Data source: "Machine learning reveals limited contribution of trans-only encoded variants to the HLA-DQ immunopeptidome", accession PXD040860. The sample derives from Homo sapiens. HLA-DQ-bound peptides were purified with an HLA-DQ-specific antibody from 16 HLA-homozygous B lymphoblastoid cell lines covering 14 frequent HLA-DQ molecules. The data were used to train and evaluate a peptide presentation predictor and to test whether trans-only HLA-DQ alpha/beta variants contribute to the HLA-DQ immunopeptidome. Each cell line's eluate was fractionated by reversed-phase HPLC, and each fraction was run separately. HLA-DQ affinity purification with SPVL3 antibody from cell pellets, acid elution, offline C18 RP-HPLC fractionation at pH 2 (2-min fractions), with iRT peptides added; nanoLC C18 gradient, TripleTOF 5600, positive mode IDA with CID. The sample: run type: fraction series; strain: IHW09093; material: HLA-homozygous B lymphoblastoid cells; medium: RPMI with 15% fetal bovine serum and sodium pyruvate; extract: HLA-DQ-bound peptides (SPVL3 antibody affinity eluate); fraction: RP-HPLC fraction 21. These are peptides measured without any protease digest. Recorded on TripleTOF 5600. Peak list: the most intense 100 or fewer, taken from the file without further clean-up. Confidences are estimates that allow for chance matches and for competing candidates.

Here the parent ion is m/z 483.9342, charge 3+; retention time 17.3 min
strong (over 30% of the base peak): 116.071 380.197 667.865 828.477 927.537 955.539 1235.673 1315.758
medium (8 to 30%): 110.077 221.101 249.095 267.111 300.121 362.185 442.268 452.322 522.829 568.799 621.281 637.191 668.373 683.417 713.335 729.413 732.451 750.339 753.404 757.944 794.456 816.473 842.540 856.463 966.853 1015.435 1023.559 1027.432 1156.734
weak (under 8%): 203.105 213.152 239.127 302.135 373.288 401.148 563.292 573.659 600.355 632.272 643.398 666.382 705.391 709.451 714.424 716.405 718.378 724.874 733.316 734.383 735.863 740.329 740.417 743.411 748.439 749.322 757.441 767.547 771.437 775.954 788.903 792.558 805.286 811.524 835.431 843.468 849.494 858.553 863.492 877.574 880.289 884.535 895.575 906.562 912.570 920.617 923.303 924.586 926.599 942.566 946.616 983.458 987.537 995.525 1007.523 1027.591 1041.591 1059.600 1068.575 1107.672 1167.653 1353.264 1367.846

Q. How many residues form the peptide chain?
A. Number of residues: 13.

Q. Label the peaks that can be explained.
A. 116.07 [y1], 732.45 [y6], 267.11 [b2], 380.20 [b3], 239.13 [b4++], 718.38 [b7], 568.80 [b10++], 1235.67 [b11], 667.87 [b12++], 955.54 [y9-H2O], 249.10 [b2-H2O], 362.19 [b3-H2O], 714.42 [int(PYRVVV)], 668.37 [b12++ 13C]

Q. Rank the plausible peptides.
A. EHIPGSPYRVVVP (secure)

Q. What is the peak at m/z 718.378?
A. The annotation at m/z 718.378 is b7, which stands for the first 7 residues (EHIPGSP), charge 1+.

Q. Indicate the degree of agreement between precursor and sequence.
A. Against the calculated m/z of 483.9331, the error is +2.2 ppm.

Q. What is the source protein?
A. Filamin-A (FLNA, P21333), residues 2635 to 2647.

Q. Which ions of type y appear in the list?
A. y1 and y6.